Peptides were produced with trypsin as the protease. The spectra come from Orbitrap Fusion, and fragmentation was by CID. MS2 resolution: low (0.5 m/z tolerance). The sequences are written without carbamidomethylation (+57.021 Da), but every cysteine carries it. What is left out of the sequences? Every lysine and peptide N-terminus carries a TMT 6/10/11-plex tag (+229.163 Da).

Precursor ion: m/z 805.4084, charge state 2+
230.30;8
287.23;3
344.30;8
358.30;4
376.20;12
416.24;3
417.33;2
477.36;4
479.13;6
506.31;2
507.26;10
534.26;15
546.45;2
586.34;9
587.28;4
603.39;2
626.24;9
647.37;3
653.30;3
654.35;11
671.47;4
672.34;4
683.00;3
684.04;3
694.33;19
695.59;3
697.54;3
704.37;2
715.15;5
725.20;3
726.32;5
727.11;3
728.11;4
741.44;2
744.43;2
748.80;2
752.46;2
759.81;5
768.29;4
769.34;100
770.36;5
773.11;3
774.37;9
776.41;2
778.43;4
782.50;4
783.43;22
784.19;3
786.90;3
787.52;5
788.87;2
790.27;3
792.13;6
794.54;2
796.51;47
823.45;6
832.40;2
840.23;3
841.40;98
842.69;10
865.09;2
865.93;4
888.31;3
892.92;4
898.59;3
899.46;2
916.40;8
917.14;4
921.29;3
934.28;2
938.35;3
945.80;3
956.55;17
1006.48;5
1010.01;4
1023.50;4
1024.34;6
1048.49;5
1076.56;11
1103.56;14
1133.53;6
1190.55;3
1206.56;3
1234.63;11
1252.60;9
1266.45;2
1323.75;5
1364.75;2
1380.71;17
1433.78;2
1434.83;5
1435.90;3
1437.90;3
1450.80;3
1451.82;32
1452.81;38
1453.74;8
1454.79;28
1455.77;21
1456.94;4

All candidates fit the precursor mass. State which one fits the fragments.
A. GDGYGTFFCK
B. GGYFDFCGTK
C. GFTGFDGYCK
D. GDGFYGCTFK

(B)
Matched b and y fragment ions: 5 for A, 19 for B, 4 for C and 7 for D.

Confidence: high
Interpreted peaks:
b1 287.23
b2 344.30
y1-H2O 358.30
y1 376.20
y2 477.36
b3 507.26
y3 534.26
a4 626.24
b4 654.35
y4 694.33
b5 769.34
b5 iso1 770.36
parent-H2O++ 796.51
y5-H2O 823.45
y5 841.40
b6 916.40
y6 956.55
b7 1076.56
y7 1103.56
b8 1133.53
b9 1234.63
y8 1266.45
y9 1323.75